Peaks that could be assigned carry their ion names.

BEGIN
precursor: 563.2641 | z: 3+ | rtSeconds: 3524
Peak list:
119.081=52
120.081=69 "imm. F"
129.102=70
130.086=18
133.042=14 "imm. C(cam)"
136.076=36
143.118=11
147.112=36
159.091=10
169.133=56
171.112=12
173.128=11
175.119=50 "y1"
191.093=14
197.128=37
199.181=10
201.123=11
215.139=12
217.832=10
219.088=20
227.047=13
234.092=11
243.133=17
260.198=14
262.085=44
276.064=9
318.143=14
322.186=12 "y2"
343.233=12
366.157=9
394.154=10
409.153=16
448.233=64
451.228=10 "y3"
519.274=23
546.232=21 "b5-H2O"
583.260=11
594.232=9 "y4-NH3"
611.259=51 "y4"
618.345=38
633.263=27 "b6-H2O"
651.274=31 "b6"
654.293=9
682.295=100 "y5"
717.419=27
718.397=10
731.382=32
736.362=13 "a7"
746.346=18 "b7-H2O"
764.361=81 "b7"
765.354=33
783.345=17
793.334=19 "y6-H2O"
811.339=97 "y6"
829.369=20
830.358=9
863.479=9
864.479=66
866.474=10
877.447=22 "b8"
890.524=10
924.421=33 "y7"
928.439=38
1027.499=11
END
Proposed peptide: KC(cam)STSSLLEAC(cam)T(fo)FR
Confidence: 0.90
Calculated monoisotopic mass: 1686.7705 Da | Share of listed intensity explained: 40% | Cleavages seen: 8 of 13 | Protein's organism: Homo sapiens | Residues the ladder does not order: K1-S6

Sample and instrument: The material is from Homo sapiens. The sample: material: wound fluid; clinical group: fingertip amputation wound; treatment: silicone finger cap. The protein sample was treated with trypsin for digestion. MS instrument: Q Exactive HF.